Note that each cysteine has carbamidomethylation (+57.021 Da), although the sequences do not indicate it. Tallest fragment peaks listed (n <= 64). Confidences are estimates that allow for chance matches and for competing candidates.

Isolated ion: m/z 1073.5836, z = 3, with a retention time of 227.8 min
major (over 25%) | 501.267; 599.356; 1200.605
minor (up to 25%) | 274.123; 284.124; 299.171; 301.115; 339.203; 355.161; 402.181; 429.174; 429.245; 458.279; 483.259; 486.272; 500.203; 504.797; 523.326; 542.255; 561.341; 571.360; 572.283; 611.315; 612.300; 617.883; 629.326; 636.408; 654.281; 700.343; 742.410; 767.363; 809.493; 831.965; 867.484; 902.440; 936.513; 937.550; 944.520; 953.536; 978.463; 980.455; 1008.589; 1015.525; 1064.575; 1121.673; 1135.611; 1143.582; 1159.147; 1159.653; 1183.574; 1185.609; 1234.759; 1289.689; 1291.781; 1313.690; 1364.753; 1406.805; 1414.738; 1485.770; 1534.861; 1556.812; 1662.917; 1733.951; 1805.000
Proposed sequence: LPFAGLPIQALLGDQQAATLGQLCLQPGEAK - fairly confident, 90%; else PLFAGLPIQALLGDQQAATLGQLCLQPGEAK - doubtful, 5%
Modifications: only the fixed ones | Elemental formula: C144H236N38O43S | Calculated monoisotopic mass: 3217.7169 Da | Cleavages seen: 22 of 30 | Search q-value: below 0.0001 | Residues whose order the peaks leave open: L1-A4, P7-I8, P27-K31
Assignments, taking the likeliest candidate:
int. LC 274.12
int. PGE 284.12
int. LGQ 299.17
int. GDQ 301.12
int. PIQ 339.20
int. PGEA 355.16
int. QLC 402.18
int. GDQQ 429.17
b4 429.25
a5 458.28
y5-H2O 483.26
b5 486.27
y5 501.27
int. PIQAL 523.33
a6 571.36
b6 599.36
y6-H2O 611.32
y6-NH3 612.30
y6 629.33
int. PIQALL 636.41
y7 742.41
b8 809.49
y8 902.44
b9 937.55
b10 1008.59
y9 1015.53
b11 1121.67
y10 1143.58
y11-NH3 1183.57
y11 1200.61
b12 1234.76
b13 1291.78
y12 1313.69
b14 1406.81
y13 1414.74
y14 1485.77
b15 1534.86
y15 1556.81
b16 1662.92
b17 1733.95
b18 1805.00

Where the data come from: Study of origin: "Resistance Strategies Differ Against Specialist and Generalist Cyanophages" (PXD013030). Sample conditions: organism: Synechococcus; treatment: cyanophage infection. Protease for the digest: trypsin. The measurements used Q Exactive as the mass spectrometer and HCD for fragmentation.